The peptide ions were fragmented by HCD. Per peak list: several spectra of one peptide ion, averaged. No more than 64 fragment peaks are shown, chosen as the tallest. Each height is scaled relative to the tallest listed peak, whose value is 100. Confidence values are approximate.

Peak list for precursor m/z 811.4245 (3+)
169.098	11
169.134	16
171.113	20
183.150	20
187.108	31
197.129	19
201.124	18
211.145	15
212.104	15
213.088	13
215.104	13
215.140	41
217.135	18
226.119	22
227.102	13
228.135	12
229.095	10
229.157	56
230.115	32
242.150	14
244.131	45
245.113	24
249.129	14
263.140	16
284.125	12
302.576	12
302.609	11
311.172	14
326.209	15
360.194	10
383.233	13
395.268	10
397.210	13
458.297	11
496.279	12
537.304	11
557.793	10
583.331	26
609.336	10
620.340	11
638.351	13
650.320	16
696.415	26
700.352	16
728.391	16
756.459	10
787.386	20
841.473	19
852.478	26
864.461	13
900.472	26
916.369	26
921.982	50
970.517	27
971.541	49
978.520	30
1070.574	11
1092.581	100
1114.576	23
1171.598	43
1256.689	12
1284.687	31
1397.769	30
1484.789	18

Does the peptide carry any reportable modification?
No, there is none to report.

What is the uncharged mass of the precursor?
Applying (m/z − 1.00728) × 3 yields 2431.252 Da.

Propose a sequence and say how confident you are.
SLLREEIEGSGILSKDDIIDVM - 0.99

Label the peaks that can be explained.
201.12 -> b(2), 249.13 -> y(2), 557.79 -> b(10)++, 728.39 -> b(6), 787.39 -> y(15)-H2O++, 841.47 -> b(7), 864.46 -> b(16)++, 921.98 -> b(17)++, 970.52 -> b(8), 978.52 -> b(18)++, 1092.58 -> b(20)++, 1114.58 -> b(10), 1171.60 -> b(11), 1256.69 -> a(12), 1284.69 -> b(12), 1397.77 -> b(13), 1484.79 -> b(14)

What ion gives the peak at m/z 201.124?
The ion at m/z 201.124 is b(2), corresponding to the first 2 residues (SL), charge 1+.

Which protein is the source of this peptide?
DNA-directed RNA polymerase subunit beta (rpoB, P0A8V2), residues 408 to 429.

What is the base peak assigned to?
m/z 1092.581 is labelled b(20)++, which refers to the first 20 residues (SLLREEIEGSGILSKDDIID), charge 2+.